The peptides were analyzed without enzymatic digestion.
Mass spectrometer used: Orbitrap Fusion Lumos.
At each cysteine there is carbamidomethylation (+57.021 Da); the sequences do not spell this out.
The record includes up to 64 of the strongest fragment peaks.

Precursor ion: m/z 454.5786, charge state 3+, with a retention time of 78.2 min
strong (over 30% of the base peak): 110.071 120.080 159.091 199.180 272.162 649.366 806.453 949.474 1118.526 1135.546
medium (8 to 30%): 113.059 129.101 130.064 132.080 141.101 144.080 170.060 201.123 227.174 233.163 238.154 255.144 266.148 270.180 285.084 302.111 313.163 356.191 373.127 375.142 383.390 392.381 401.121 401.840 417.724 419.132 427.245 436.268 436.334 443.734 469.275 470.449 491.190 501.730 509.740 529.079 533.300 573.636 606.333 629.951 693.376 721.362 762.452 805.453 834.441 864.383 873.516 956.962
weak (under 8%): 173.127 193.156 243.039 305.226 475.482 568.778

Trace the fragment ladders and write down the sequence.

Charge 3+ and m/z 454.5786 put the neutral mass of the precursor at 1360.714 Da.

In the y series, reading runs from the C-terminus and begins at water plus a proton (19.018):
y2 255.144: +236.126 = a gap that could be H + V
y3 356.191: +101.047 = T
y4 469.275: +113.084 = L/I
y5 606.333: +137.058 = H
y6 721.362: +115.029 = D
y7 834.441: +113.079 = L/I
y8 949.474: +115.033 = D
y9 1135.546: +186.072 = W
Mass difference, last y ion to MH+: 226.18 = tentatively L/I + L/I

The steps fix [226.18 Da]WDLDHLT[236.126 Da], where a mass stands for residues that they leave open. Each L may be isoleucine.

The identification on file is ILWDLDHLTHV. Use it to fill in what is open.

226.18 Da is IL, whose residues add up to 226.168.
236.126 Da is HV, whose residues add up to 236.127.
Total: 1360.714 Da calculated, 1360.714 Da from the precursor.

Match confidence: 99%
Ion assignments:
m/z 949.474: y8
m/z 199.180: a2
m/z 1135.546: y9
m/z 159.091: imm(W)
m/z 110.071: imm(H)
m/z 255.144: y2
m/z 227.174: b2
m/z 606.333: y5
m/z 834.441: y7
m/z 721.362: y6
m/z 469.275: y4
m/z 417.724: y7^2
m/z 356.191: y3